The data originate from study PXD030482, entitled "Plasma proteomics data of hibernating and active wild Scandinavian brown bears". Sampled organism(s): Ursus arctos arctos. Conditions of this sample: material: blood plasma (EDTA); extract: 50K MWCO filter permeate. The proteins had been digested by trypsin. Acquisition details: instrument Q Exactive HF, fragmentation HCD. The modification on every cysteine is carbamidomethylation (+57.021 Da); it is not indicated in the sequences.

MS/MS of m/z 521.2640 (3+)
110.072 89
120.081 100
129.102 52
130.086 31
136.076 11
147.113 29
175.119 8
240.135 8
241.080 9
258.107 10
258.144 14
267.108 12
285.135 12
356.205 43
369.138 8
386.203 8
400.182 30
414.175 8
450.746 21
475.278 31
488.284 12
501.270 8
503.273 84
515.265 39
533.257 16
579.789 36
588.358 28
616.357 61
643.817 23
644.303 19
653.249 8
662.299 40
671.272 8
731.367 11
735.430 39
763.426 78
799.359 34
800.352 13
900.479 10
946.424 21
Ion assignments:
* 147.113 = y1 +K
* 533.257 = y4 +EQE
* 662.299 = y5 +E
* 799.359 = y6 +H
* 400.182 = y6(2+)
* 946.424 = y7 +F
* 356.205 = b3 +RAQ
* 503.273 = b4 +F
* 616.357 = b5 +I
* 763.426 = b6 +F
* 900.479 = b7 +H
* 450.746 = b7(2+)
* 515.265 = b8(2+) +E
* 579.789 = b9(2+) +E
* 643.817 = b10(2+) +Q
* 129.102 = y1-H2O
* 130.086 = y1-NH3
* 258.144 = y2-H2O
* 386.203 = y3-H2O
* 475.278 = a4
* 588.358 = a5
* 735.430 = a6
* 258.107 = internal EQ
* 267.108 = internal HE
* 285.135 = internal FH
* 414.175 = internal FHE
* 110.072 = Imm-H
* 120.081 = Imm-F
Possible sequences:
* RAQFIFHEEQEK, probability 0.99
PTMs: none
Chemical formula: C70H104N20O21
Monoisotopic mass: 1560.7685 Da
Error: +1.1 ppm
Matched intensity: 89%
Neutral mass: 1560.770 Da
Stretches of unproven order: R1-Q3